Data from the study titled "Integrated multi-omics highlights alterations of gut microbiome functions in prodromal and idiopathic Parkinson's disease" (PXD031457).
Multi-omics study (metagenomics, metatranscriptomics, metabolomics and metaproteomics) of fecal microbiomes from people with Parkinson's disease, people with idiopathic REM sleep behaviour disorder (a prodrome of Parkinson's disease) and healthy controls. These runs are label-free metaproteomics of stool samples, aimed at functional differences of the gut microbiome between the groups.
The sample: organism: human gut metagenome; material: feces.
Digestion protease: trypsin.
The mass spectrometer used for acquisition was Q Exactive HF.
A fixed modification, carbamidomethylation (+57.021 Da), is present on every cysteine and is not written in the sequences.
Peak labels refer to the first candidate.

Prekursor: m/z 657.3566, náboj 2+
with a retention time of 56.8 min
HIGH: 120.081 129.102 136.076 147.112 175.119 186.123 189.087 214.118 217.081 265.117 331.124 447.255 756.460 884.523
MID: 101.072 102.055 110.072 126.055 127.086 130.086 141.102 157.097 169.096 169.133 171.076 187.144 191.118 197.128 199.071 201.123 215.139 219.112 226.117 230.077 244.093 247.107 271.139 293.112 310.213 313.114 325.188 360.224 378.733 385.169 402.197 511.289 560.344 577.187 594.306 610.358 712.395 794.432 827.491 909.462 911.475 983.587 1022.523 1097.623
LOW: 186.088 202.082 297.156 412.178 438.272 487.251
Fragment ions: 147.112: y1 +K; 360.224: y3 +NV; 447.255: y4 +S; 560.344: y5 +I; 756.460: y7 +PV; 378.733: y7++; 827.491: y8 +A; 884.523: y9 +G; 983.587: y10 +V; 1097.623: y11 +N; 217.081: b2 +SE; 331.124: b3 +N; 129.102: y1-H2O; 130.086: y1-NH3; 199.071: b2-H2O; 313.114: b3-H2O; 412.178: b4-H2O; 189.087: a2; 141.102: int. AP-CO; 157.097: int. VG; 169.096: int. AP; 169.133: int. PV-CO; 186.123: int. NV-CO; 197.128: int. PV; 201.123: int. IS; 202.082: int. SN; 214.118: int. NV; 226.117: int. GAP; 244.093: int. EN; 271.139: int. NVG; 310.213: int. PVI; 325.188: int. VGAP; 511.289: int. PVISN; 610.358: int. PVISNV; 102.055: imm. E
Top hit: SENVGAPVISNVK
Estimated confidence: 99%
Mods: none
Precursor error: -0.0 ppm
Intensity explained: 71%
Cleavages seen: 9 of 12
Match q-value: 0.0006
Stretches of unproven order: S1-E2, P7-V8, N11-V12